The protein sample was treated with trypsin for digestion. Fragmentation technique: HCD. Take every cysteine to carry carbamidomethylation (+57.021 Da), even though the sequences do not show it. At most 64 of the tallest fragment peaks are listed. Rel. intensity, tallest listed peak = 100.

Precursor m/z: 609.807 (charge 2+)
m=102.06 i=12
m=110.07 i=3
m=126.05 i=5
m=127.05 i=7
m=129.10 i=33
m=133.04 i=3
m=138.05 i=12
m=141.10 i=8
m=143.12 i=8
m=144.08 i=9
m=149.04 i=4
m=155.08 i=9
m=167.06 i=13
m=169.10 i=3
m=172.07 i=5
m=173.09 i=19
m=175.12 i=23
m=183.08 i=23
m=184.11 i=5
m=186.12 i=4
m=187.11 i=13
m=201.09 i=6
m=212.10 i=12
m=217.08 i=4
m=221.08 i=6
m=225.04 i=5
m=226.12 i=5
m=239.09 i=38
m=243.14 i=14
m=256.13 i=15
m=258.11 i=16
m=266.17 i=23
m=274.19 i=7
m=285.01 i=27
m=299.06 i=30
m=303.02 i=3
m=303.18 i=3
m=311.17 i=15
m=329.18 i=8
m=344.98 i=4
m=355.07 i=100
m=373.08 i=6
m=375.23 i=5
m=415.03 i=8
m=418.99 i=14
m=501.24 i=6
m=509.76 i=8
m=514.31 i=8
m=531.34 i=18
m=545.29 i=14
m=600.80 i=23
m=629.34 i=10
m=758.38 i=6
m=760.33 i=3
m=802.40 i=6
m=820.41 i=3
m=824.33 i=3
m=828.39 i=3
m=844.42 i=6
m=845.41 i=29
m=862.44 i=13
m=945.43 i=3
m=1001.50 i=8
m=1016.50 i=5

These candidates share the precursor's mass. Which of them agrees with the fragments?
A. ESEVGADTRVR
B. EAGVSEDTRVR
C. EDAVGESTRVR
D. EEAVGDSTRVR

Result: B, EAGVSEDTRVR. Matching b and y ions: 6 for A, 9 for B, 5 for C and 5 for D.

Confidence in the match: 99%
Peak assignments: a(1) at 102.06; a(2) at 173.09; y(1) at 175.12; b(2)-H2O at 183.08; b(2) at 201.09; b(3) at 258.11; y(2) at 274.19; y(9)(2+) at 509.76; y(4)-NH3 at 514.31; y(4) at 531.34; y(10)(2+) at 545.29; precursor-H2O(2+) at 600.80; y(5)-NH3 at 629.34; y(6)-NH3 at 758.38; y(7)-H2O at 844.42; y(7)-NH3 at 845.41; y(7) at 862.44; b(9) at 945.43; y(9)-NH3 at 1001.50